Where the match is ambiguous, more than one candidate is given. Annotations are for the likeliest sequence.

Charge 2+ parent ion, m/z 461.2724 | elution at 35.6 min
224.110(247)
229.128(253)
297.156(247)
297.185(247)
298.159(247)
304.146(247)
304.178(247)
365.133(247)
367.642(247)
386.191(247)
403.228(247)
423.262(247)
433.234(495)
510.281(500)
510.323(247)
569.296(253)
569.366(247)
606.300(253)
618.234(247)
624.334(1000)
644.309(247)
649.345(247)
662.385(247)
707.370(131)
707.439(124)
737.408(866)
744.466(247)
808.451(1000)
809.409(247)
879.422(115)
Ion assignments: 423.262 = y3, 510.281 = y4, 624.334 = y5, 737.408 = y6, 808.451 = y7, 606.300 = y5-18, 304.146 = y5-17^2
Plausible peptides:
#1 LALNSYLK [99%]
Mods: none | Molecular formula: C43H72N10O12 | Calculated mass: 920.5331 Da | Explained intensity: 42% | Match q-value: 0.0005 | Protein match: Amidase (COLO4_17269, A0A1R3JDF8) | Location: 367-374 | Protein's organism: Corchorus olitorius

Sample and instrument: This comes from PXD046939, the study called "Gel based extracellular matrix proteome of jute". organism=Corchorus olitorius. The study builds a reference extracellular matrix (cell wall) proteome of jute seedlings, the stem-rot-susceptible cultivar O-4. The ECM fraction was purified by mechanical disruption and CaCl2 extraction, checked for purity against crude extract and supernatants on 1-D gels, and gel bands of the enriched fraction were identified by LC-MS/MS in three biological replicates. Experimental condition: strain: O-4; material: seedling. Proteins were proteolysed with trypsin. The instrument used was TripleTOF 6600.